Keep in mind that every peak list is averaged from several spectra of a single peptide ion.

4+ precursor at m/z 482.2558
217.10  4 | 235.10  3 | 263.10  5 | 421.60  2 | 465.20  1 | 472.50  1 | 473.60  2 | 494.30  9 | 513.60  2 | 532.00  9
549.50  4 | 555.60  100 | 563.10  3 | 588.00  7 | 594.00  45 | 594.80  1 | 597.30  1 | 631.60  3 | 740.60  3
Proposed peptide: FDALSMHVRPQVAAQQK - confident, 99%
Modifications: none; Bonds covered: 5 of 16; Order taken from the database: F1-D2, S5-M6, V8-K17
Matched peaks:
217.10  4 ? | 235.10  3 a2+ | 263.10  5 b2+ | 421.60  2 ? | 465.20  1 ? | 472.50  1 ? | 473.60  2 ? | 494.30  9 y13+++ | 513.60  2 ? | 532.00  9 y14+++
549.50  4 ? | 555.60  100 y15+++ | 563.10  3 y10++ | 588.00  7 ? | 594.00  45 y16+++ or b16+++ | 594.80  1 ? | 597.30  1 ? | 631.60  3 y11++ | 740.60  3 y13++

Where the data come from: The biological source of the sample is Rattus norvegicus. Frag. method: CID. Fragment m/z values are accurate only to about 0.5.